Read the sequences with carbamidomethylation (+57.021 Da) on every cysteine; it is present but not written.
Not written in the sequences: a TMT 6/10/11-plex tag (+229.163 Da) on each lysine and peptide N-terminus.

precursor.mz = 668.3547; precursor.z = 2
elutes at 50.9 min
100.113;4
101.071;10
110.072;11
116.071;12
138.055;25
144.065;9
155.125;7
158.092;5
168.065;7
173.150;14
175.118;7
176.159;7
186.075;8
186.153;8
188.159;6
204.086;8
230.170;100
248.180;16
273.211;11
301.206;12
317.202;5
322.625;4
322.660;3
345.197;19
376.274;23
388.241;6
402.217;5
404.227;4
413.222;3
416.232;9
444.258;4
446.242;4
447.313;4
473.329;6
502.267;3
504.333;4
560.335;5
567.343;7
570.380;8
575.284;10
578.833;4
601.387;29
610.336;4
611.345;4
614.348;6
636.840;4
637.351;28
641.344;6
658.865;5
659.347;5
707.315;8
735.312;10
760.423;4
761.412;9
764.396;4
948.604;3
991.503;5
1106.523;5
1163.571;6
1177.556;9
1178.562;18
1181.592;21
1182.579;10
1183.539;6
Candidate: DTECPGAK
Confidence in the match: near certain
Next best: -
PTMs: only the fixed ones | Precursor mass error: +3.2 ppm | Matched intensity: 36% | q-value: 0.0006 | Species: Equus caballus | Neutral mass: 1334.695 Da | Order taken from the database: none
Ions assigned: 230.170 [intact tag], 317.202 [a1], 345.197 [b1], 376.274 [y1], 446.242 [b2], 447.313 [y2], 504.333 [y3], 575.284 [b3], 601.387 [y4], 659.347 [precursor-H2O++], 707.315 [a4], 735.312 [b4], 761.412 [y5], 991.503 [y7]

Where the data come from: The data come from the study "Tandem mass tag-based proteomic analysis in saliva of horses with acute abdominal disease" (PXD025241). Species: Equus caballus. Sample details: material: saliva; mixed conditions: acute abdominal disease and healthy horses with pooled internal standard. enzyme=trypsin. The mass spectrometer used for acquisition was Q Exactive Plus.